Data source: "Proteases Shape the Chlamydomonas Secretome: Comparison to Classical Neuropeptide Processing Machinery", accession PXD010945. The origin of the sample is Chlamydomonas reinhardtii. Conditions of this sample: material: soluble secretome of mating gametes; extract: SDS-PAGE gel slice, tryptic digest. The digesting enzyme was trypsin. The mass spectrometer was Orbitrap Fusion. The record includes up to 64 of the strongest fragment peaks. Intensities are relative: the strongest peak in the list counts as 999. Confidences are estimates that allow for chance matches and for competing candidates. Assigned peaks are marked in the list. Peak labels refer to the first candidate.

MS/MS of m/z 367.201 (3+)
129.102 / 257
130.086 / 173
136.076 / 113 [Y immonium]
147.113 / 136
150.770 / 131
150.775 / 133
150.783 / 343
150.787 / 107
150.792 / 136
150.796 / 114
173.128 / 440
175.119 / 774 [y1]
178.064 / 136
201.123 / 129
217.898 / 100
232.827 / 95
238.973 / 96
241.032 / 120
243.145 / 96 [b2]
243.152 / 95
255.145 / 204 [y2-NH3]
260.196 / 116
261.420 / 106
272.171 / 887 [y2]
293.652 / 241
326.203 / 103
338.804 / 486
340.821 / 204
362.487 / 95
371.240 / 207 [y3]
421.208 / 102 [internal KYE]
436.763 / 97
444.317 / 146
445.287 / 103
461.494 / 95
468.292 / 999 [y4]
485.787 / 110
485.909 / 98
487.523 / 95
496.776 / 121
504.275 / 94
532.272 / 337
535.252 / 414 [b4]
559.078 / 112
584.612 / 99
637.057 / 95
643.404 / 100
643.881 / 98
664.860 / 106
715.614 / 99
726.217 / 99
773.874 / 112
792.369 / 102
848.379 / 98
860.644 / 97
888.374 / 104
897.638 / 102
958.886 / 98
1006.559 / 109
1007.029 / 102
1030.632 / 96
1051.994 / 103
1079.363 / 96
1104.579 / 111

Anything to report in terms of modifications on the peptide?
Negative.

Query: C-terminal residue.
Arginine (R)

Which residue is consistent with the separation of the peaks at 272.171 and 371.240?
Taking the difference yields 99.069, in agreement with valine (V), residue mass 99.068.

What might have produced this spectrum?
NKYEPPVPR (0.99)

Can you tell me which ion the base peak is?
m/z 468.292 is assigned as y4, that is, the last 4 residues (PVPR), charge 1+.